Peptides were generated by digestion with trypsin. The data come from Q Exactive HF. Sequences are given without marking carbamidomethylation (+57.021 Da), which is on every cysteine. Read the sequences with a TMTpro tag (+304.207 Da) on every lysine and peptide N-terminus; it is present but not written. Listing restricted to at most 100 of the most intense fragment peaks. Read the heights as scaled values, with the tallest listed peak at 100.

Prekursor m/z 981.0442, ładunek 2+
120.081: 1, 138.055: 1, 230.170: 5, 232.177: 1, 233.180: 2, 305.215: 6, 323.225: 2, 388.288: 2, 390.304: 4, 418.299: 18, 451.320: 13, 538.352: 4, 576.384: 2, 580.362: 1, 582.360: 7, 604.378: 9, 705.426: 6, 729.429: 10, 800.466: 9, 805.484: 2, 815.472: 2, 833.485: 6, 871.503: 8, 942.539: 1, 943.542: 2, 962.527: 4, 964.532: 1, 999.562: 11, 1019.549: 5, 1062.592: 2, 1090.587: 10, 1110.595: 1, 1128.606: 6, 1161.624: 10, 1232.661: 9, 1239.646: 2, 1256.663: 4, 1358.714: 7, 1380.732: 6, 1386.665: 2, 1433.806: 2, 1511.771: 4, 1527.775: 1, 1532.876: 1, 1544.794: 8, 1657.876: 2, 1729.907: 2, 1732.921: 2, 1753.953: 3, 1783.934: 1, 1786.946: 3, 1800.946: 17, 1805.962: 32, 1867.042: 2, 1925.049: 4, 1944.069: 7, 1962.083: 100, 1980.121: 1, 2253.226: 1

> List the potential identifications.
* LWTQEGAAAFMK, 99%

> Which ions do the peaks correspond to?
[(120.081, "imm(F)"), (305.215, "whole tag"), (390.304, "a1"), (418.299, "b1"), (451.320, "y1"), (576.384, "a2"), (582.360, "y2"), (604.378, "b2"), (705.426, "b3"), (729.429, "y3"), (800.466, "y4"), (805.484, "a4"), (815.472, "b4-H2O"), (833.485, "b4"), (871.503, "y5"), (942.539, "y6"), (962.527, "b5"), (999.562, "y7"), (1019.549, "b6"), (1062.592, "a7"), (1090.587, "b7"), (1110.595, "y8-H2O"), (1128.606, "y8"), (1161.624, "b8"), (1232.661, "b9"), (1239.646, "y9-NH3"), (1256.663, "y9")]

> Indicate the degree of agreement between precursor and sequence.
From the calculated m/z, 981.0442, an error of 0.0 ppm follows.

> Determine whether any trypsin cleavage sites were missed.
None were missed.

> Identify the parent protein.
Mitochondrial glutamate carrier 2 (Slc25a18, Q505J6), residues 276 to 287.

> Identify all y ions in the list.
y1, y2, y3, y4, y5, y6, y7, y8 and y9.